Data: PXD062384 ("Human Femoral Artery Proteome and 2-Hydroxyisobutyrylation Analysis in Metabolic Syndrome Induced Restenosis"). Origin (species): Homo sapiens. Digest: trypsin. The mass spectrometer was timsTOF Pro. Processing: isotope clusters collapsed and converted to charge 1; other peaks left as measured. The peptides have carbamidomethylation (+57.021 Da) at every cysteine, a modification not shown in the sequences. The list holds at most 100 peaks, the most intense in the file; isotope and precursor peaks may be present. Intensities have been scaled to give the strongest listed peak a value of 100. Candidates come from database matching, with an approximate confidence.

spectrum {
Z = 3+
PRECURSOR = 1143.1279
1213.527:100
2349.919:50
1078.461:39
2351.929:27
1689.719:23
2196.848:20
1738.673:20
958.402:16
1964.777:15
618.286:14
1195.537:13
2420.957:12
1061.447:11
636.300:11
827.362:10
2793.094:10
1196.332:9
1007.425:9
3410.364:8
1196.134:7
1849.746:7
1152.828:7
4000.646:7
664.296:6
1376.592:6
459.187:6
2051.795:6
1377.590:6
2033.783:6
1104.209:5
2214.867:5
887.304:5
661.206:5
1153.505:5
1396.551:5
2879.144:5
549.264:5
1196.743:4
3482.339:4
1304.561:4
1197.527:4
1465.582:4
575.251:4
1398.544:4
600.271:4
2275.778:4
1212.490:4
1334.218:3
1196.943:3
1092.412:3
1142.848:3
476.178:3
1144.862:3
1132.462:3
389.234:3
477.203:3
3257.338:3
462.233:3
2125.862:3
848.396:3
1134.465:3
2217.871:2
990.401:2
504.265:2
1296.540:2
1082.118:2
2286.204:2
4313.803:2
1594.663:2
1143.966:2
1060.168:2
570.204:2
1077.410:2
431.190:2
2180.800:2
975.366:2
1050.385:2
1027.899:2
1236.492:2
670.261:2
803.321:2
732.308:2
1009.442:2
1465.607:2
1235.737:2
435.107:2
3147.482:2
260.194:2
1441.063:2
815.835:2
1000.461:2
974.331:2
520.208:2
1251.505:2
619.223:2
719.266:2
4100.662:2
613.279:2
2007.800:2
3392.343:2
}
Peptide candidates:
- EGYEDEIDDEYEVDWSNSSSATSGSGAPSTDK: 0.60
- CPPGFTGDYCETEIDLCYSDPCGANGRCR: 0.15
Assignments under the best match: 1296.540 is y25++; 2349.919 is b20; 2420.957 is b21; 2793.094 is b26-NH3